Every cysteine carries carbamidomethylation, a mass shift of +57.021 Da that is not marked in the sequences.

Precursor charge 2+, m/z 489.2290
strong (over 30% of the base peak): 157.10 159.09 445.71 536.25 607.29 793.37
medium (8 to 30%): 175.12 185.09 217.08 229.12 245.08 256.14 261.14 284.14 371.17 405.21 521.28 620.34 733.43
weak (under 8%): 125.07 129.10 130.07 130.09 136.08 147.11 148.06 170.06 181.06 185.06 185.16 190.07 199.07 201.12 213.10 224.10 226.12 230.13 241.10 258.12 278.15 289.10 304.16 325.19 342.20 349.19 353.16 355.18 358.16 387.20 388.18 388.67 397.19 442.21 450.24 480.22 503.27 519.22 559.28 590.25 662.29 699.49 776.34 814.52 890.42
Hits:
1. SPWAMTER - 99%
PTMs: none
Calculated monoisotopic mass: 976.4437 Da
Precursor mass error: -0.2 ppm
Explained intensity: 68%
Cleavages seen: 7 of 7
Order not shown by the fragments: none
Ions assigned: 607.29 (y5), 793.37 (y6), 536.25 (y4), 157.10 (a2), 159.09 (immonium W), 445.71 (y7^2+), 185.09 (b2), 284.14 (int PW), 405.21 (y3), 175.12 (y1), 256.14 (int PW-28), 371.17 (b3), 388.67 (y6-17^2+), 442.21 (b4), 258.12 (int WA), 230.13 (int WA-28), 776.34 (y6-17), 355.18 (int PWA), 890.42 (y7), 388.18 (y3-17), 397.19 (y6^2+), 353.16 (b3-18), 304.16 (y2), 480.22 (precursor-18^2+), 519.22 (y4-17), 387.20 (y3-18), 590.25 (y5-17)

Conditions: Sample details: run type: standard. Method used for fragmentation: HCD. No biological sample was used; the peptides were synthesised.